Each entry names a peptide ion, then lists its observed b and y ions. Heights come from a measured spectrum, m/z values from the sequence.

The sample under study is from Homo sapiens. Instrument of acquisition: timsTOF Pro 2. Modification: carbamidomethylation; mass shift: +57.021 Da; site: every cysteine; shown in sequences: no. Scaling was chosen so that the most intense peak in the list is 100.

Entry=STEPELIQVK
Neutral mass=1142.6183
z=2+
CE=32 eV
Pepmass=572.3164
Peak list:
246.1812(32) y2+
374.2398(100) y3+
487.3239(35) y4+
600.4079(22) y5+
729.4505(21) y6+
826.5033(81) y7+
955.5459(10) y8+

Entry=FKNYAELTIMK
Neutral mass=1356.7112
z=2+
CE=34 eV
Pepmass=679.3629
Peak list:
276.1707(57) b2+
278.1533(38) y2+
390.2136(72) b3+
492.2850(56) y4+
553.2769(100) b4+
605.3691(53) y5+
734.4117(14) y6+
805.4488(79) y7+
866.4407(15) b7+
968.5121(47) y8+
1082.5551(15) y9+

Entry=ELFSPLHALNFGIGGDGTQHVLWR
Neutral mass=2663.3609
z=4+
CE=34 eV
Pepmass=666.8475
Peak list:
243.1339(38) b2+
355.7085(60) y5++
361.1983(84) y2+
470.2616(45) y7++
474.2823(91) y3+
498.7723(62) y8++
556.2858(62) y9++
573.3508(84) y4+
584.7965(71) y10++
613.3073(88) y11++
669.8493(100) y12++
698.3600(45) y13++
710.4097(86) y5+
771.8942(93) y14++
824.4301(21) b7+
838.4683(47) y6+
920.9763(55) y17++
996.5374(21) y8+
1122.5942(45) b10+
1168.5858(17) y10+
1225.6073(93) y11+
1326.6841(79) b12+
1395.7128(52) y13+

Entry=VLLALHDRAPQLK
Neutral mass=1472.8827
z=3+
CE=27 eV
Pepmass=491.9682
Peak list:
260.1969(41) y2+
388.2554(36) y3+
482.7698(42) y8++
485.3082(39) y4+
495.2982(8) b9++
539.3118(100) y9++
574.8304(41) y10++
631.3724(57) y11++
687.9144(64) y12++
712.4464(43) y6+
827.4734(38) y7+
964.5323(19) y8+
1148.6534(25) y10+
1261.7375(45) y11+

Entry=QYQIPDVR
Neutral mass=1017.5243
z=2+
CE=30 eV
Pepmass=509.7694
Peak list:
274.1874(77) y2+
292.1292(28) b2+
389.2143(17) y3+
420.1878(13) b3+
486.2671(100) y4+
599.3511(70) y5+
727.4097(33) y6+
890.4730(17) y7+

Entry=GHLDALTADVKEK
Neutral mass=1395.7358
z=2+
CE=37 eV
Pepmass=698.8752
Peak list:
195.0876(38) b2+
276.1554(65) y2+
308.1717(54) b3+
404.2504(70) y3+
423.1987(42) b4+
494.2358(94) b5+
503.3188(46) y4+
607.3198(17) b6+
618.3457(43) y5+
689.3828(27) y6+
708.3675(57) b7+
779.4046(28) b8+
790.4305(14) y7+
894.4316(41) b9+
903.5146(43) y8+
974.5517(100) y9+
993.5000(27) b10+
1089.5786(14) y10+
1202.6627(62) y11+

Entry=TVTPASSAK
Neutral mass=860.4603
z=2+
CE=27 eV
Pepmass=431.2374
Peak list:
302.1711(55) b3+
305.1819(37) y3+
392.2140(56) y4+
463.2511(47) y5+
560.3038(100) y6+
661.3515(62) y7+

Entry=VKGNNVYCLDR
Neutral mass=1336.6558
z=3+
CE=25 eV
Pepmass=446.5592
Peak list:
290.1459(26) y2+
363.6656(20) y5++
403.2299(39) y3+
513.2780(43) b5+
563.2606(43) y4+
582.2793(29) b10++
612.3464(21) b6+
619.8010(17) y10++
726.3239(100) y5+
825.3923(5) y6+